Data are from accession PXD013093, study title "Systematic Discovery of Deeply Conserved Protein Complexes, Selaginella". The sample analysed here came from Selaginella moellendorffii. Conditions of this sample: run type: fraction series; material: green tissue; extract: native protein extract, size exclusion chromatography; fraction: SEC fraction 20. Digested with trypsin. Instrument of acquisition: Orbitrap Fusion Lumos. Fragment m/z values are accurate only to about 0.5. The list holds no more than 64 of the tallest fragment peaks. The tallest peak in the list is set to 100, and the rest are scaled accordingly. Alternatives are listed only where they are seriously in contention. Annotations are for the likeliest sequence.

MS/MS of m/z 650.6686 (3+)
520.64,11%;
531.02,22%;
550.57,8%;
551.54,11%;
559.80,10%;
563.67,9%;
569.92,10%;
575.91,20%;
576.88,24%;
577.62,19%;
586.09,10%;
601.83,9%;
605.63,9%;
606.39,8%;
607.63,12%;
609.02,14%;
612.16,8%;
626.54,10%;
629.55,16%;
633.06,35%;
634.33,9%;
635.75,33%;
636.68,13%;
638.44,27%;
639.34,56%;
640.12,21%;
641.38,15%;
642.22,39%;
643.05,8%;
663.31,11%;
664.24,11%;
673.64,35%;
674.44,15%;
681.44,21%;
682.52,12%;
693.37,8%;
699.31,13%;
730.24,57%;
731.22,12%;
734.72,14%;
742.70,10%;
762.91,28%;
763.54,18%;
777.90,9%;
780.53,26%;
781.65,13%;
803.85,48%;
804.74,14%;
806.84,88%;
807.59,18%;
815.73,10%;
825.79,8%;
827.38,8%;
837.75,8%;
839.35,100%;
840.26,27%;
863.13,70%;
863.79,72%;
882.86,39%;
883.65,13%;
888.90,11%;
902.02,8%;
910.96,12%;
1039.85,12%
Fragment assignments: 551.54 is y9++, 576.88 is b9++, 609.02 is y10++, 641.38 is b10++, 673.64 is y11++, 730.24 is y12++, 803.85 is y13++, 839.35 is y14++, 882.86 is y15++
Top hit: WSAFIEDW[Trp->Kynurenin]IEIGRPAR (highly likely)
Modifications: oxidation to kynurenine on W8
Matched intensity: 25%
Backbone bonds with an ion: 9 of 15
From protein: Carbonic anhydrase (SELMODRAFT_95906, D8RL10)
Residues: 127-142
Taxon: Selaginella moellendorffii
Measured neutral mass: 1948.984 Da